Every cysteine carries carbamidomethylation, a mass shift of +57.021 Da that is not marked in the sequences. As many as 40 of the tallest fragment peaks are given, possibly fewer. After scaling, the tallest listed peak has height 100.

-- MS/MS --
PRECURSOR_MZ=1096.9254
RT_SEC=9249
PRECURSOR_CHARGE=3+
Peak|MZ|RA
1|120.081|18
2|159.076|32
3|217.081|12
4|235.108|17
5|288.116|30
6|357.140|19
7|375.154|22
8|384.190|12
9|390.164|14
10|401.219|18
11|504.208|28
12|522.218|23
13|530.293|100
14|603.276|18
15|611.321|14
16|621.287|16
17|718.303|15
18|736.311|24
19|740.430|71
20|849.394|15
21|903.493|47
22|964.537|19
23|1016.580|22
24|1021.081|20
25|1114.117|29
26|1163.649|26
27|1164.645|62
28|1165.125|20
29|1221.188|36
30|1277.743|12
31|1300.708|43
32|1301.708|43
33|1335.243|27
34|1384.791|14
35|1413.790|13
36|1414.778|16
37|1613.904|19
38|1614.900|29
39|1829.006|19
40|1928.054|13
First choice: TGESFVDILTWLVDVSLIHFIYPLPSAQK - 0.99
Formula: C157H238N34O43
Error: +1.9 ppm
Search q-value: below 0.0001
Species: Mus musculus
Observed mass: 3287.754 Da
Labelled peaks: 120.081 (imm F); 159.076 (b2); 217.081 (int(ES)); 235.108 (int(SF)); 288.116 (b3); 357.140 (b4-H2O); 375.154 (b4); 384.190 (int(PSAQ)); 401.219 (int(LTW)); 504.208 (b5-H2O); 522.218 (b5); 530.293 (y5); 603.276 (b6-H2O); 621.287 (b6); 718.303 (b7-H2O); 736.311 (b7); 740.430 (y7); 849.394 (b8); 903.493 (y8); 1016.580 (y9); 1163.649 (y10); 1300.708 (y11); 1301.708 (y11 iso1); 1413.790 (y12); 1613.904 (y14); 1614.900 (y14 iso1)

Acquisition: This sample is of Mus musculus origin. Conditions of this sample: genotype: wild type; material: kidney; extract: integral membrane fraction (carbonate-extracted); time: adult. Proteins were digested with trypsin.